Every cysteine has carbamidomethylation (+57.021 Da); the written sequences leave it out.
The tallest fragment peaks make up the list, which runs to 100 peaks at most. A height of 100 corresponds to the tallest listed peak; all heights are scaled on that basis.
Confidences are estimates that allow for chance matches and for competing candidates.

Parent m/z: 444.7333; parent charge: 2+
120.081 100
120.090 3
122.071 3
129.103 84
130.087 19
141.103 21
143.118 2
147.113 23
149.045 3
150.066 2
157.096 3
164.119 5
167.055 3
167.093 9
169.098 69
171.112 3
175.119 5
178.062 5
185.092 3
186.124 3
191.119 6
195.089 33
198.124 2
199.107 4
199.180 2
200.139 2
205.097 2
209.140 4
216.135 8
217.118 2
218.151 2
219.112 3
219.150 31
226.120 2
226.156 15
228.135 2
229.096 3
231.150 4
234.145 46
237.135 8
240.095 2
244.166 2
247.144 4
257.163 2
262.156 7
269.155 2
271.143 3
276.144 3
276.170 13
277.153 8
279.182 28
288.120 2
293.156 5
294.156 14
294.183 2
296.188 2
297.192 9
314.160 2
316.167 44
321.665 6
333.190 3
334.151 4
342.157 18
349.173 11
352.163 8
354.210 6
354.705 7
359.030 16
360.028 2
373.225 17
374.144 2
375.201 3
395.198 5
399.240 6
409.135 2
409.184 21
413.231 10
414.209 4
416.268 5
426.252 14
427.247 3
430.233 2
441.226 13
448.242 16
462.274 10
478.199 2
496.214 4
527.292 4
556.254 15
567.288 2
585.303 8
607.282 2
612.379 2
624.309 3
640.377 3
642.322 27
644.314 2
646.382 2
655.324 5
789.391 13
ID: VFGHVDSK [secure]
Modified residues: none
Elemental formula: C40H61N11O12
Calculated mass: 887.4501 Da
Cleavages seen: 7 of 7
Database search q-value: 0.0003
Ions assigned: y1 (147.113), y2 (234.145), y3 (349.173), y4 (448.242), y5 (585.303), y5++ (293.156), y6 (642.322), y6++ (321.665), y7 (789.391), y7++ (395.198), b2 (247.144), b4 (441.226), b6 (655.324), y1-H2O (129.103), y1-NH3 (130.087), y2-H2O (216.135), y2-NH3 (217.118), y4-H2O (430.233), y5-H2O (567.288), y6-H2O (624.309), a2 (219.150), a3 (276.170), a4 (413.231), int. GHV (294.156), int. FGH (342.157), int. HVD (352.163), int. GHVD (409.184), imm. F (120.081)

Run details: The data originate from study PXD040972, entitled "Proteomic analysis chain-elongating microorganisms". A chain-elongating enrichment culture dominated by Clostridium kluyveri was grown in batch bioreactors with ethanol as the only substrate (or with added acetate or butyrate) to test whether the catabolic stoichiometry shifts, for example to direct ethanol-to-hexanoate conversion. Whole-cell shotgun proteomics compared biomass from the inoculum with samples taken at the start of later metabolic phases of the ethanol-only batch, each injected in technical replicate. The sample: organism: Clostridium kluyveri-dominated enrichment culture; material: cell pellet; medium: mineral medium. For digestion, trypsin was used. Instrument: Q Exactive (fragmentation by HCD).